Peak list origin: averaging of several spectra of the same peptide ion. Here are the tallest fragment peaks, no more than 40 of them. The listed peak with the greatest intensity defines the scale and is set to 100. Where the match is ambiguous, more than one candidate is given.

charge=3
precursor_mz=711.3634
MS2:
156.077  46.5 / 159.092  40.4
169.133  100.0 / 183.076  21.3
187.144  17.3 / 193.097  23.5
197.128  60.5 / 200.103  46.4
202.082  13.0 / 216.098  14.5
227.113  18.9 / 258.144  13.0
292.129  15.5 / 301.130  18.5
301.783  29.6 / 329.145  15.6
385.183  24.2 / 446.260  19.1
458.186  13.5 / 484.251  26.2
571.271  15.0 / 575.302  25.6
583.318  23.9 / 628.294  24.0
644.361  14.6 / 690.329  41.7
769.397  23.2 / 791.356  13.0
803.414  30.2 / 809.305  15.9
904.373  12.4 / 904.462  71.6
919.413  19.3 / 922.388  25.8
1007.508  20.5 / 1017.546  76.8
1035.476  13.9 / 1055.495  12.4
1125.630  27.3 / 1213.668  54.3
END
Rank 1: AQEELGYQPVLTLDEGIEK
Chance of being right: 85%
Alternatives: AQEELGYQPVITLDEGIEK - 10%
Formula: C94H150N22O34
Share of listed intensity explained: 59%
Residues the ladder does not order: A1-Q2, P9-V10, G16-K19
Assignments (top candidate): 169.133 int(PV-CO); 183.076 b2-NH3; 197.128 int(PV); 200.103 b2; 258.144 y2-H2O; 292.129 int(YQ); 329.145 b3; 446.260 y4; 458.186 b4; 571.271 b5; 575.302 y5; 628.294 b6; 690.329 y6; 791.356 b7; 803.414 y7; 904.462 y8; 919.413 b8; 1017.546 y9; 1213.668 y11

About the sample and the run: Source species: Escherichia coli. Fragmentation | HCD.